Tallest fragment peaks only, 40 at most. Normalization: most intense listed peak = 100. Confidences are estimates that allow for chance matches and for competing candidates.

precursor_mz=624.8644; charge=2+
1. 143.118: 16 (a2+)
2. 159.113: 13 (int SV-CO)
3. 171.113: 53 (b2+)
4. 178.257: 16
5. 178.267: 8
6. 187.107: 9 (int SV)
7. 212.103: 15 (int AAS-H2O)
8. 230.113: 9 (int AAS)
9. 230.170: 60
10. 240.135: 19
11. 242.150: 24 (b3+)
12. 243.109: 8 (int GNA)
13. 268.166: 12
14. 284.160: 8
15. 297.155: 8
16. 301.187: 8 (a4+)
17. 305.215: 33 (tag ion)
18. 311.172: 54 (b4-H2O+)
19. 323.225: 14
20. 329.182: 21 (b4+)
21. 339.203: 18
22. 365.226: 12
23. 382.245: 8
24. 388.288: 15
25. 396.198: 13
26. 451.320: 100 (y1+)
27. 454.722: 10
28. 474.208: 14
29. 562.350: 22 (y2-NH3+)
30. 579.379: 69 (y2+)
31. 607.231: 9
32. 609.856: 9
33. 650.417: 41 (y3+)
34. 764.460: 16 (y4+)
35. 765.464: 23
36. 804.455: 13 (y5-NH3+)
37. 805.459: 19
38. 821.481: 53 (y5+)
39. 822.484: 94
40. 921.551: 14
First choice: VAASVGNAQK[+304.2071], 99%
Modifications: a TMTpro tag on K10 | Formula: C47[13C]7H94N14[15N]2O17 | Matched intensity: 59% | Protein match: PDZ and LIM domain protein 1 (Pdlim1, O70400) | Protein positions: 245-254 | Observed mass: 1247.714 Da

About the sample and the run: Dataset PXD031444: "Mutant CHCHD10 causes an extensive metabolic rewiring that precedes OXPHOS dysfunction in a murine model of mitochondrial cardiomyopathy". Sample from Mus musculus. The sample: material: heart. The peptides result from digestion with trypsin. Instrument used: Orbitrap Fusion Lumos. Fragmentation used: HCD.